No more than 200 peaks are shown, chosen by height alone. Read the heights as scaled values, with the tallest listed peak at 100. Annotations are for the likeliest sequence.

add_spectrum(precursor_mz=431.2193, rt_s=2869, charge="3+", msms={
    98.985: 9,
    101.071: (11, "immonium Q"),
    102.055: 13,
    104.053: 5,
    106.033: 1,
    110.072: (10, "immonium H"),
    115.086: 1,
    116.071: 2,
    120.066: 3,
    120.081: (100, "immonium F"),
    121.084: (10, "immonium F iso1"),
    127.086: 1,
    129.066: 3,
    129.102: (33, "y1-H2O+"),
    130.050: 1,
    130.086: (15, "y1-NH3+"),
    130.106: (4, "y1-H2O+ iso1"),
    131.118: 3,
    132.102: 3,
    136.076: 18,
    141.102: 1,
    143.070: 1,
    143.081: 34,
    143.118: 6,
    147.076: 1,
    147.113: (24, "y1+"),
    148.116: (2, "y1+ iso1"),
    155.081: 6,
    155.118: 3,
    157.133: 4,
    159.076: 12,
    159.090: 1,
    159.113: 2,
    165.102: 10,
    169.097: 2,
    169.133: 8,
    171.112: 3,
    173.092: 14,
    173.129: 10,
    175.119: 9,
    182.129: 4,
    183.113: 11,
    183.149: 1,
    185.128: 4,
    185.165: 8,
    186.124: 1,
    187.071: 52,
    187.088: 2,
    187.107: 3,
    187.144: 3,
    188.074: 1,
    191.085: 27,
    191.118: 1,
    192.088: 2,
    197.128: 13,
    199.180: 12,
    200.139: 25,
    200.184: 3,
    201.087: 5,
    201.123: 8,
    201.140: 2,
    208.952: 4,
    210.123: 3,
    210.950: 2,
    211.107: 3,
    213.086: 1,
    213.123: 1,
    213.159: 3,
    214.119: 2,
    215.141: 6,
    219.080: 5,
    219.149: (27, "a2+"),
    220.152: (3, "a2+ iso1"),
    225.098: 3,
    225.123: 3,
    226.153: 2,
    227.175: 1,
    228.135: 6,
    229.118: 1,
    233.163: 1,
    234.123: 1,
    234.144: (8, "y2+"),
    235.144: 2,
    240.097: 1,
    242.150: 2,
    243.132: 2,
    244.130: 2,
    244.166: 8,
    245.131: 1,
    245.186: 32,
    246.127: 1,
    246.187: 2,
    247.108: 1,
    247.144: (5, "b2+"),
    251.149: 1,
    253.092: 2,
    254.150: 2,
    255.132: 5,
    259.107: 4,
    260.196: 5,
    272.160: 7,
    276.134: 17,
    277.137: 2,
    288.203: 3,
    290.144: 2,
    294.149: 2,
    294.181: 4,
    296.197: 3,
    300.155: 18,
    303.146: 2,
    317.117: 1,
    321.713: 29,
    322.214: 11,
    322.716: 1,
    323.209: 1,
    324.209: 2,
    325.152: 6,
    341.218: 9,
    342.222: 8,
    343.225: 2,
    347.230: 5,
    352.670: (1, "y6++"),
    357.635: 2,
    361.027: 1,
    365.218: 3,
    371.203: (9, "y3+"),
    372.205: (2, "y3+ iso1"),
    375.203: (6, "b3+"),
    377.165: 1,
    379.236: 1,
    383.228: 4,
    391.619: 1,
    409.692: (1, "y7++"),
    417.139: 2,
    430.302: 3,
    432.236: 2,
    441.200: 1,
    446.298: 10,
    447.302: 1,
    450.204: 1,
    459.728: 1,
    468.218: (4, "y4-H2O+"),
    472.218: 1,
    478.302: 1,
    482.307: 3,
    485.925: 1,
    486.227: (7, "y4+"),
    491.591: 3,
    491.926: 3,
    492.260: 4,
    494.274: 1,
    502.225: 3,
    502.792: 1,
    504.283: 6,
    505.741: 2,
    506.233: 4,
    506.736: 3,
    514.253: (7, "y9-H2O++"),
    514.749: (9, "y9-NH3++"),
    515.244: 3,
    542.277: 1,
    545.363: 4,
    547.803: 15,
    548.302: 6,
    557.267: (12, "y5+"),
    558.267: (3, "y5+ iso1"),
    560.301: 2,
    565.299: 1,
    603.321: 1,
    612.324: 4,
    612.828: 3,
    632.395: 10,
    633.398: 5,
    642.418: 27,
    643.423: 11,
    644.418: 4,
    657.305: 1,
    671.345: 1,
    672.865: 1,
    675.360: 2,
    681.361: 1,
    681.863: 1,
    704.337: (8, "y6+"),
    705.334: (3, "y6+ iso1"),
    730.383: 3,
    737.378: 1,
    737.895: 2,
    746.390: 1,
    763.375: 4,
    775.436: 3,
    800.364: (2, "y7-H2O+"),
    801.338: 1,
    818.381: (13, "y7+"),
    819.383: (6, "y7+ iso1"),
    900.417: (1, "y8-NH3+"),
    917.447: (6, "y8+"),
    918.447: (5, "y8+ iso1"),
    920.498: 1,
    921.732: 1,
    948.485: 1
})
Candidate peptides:
1. VFQVNFADHSK [99%]
Explained intensity: 30%; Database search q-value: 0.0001; Protein's organism: Giardia intestinalis; Precursor neutral mass: 1290.636 Da; Order taken from the database: V1-F2

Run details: organism=Giardia lamblia ATCC 50803. The sample: material: trophozoite cells; medium: TYI-S-33; strain: WB-C6; genotype: parental, metronidazole sensitive. Proteins were proteolysed with trypsin. Instrument and fragmentation method: Q Exactive Plus, HCD.